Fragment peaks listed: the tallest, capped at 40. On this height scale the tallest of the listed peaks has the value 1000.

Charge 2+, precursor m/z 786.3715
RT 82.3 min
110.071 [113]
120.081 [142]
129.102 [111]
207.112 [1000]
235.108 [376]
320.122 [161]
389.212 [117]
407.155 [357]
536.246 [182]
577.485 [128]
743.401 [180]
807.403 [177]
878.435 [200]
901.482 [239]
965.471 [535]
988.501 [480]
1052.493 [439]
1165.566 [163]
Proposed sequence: SFGDLSSASAIM[+15.9949]GNAK [0.99]
Formula: C65H106N18O25S; Precursor mass error: -0.8 ppm; Matched intensity: 91%; Cleavages seen: 8 of 15; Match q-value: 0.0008; Precursor neutral mass: 1570.728 Da; Order not fixed by the main ion series: S1-F2, G3-D4, S9-I11, G13-K16
Ions assigned: 389.212 y4, 536.246 y5 +M[+15.9949], 807.403 y8 +SAI, 878.435 y9 +A, 965.471 y10 +S, 1052.493 y11 +S, 1165.566 y12 +L, 235.108 b2 +SF, 407.155 b4 +GD, 129.102 y1-H2O, 743.401 y8-CH4SO, 988.501 y11-CH4SO, 207.112 a2, 320.122 FGD internal, 120.081 F immonium

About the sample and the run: The digest was prepared with trypsin. The measurements were made on Q Exactive Plus.